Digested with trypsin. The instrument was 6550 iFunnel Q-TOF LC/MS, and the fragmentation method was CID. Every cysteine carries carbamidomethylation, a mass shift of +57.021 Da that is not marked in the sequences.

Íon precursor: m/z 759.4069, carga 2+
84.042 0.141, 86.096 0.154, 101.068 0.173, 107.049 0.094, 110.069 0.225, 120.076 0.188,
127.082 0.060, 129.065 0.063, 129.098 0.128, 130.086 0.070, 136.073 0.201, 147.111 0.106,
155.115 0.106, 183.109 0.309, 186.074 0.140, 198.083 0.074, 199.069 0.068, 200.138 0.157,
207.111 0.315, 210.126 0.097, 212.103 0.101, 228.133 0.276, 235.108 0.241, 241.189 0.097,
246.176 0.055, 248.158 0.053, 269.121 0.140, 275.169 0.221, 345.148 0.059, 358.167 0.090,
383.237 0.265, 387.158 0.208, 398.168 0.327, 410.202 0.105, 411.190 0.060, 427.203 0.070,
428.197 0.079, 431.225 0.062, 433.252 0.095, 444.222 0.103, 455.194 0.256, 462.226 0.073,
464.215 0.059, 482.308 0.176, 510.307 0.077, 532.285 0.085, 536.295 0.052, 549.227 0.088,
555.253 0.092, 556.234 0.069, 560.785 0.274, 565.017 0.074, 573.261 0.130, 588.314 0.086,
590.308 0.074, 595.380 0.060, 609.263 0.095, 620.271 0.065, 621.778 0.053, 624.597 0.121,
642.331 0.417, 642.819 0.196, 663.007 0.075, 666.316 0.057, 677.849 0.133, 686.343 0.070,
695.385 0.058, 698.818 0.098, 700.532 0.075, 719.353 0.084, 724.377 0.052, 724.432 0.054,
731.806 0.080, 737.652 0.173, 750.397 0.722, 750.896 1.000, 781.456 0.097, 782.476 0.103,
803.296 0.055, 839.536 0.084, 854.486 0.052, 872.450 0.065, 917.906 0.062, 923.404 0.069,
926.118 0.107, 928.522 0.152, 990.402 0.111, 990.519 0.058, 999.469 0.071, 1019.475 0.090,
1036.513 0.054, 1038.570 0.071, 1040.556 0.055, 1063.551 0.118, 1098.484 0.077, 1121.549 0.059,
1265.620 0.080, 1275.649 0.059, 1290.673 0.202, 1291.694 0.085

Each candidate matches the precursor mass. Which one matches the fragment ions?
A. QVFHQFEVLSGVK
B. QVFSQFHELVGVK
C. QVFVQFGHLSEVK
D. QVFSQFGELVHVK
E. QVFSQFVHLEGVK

Option D.

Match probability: 99%
Peak assignments:
| m/z | ion |
|---|---|
| 86.096 | immonium L/I |
| 110.069 | immonium H |
| 130.086 | y1-NH3 |
| 147.111 | y1 |
| 200.138 | a2 |
| 210.126 | b2-H2O |
| 228.133 | b2 |
| 383.237 | y3 |
| 444.222 | b4-H2O |
| 462.226 | b4 |
| 482.308 | y4 |
| 573.261 | b5-NH3 |
| 677.849 | b12-NH3++ |
| 695.385 | y12++ |
| 719.353 | b6-H2O |
| 724.432 | y6 |
| 750.397 | precursor-H2O++ |
| 750.896 | precursor-NH3++ |
| 781.456 | y7 |
| 928.522 | y8 |
| 1019.475 | b9-NH3 |
| 1036.513 | b9 |
| 1038.570 | y9-H2O |
| 1290.673 | y11 |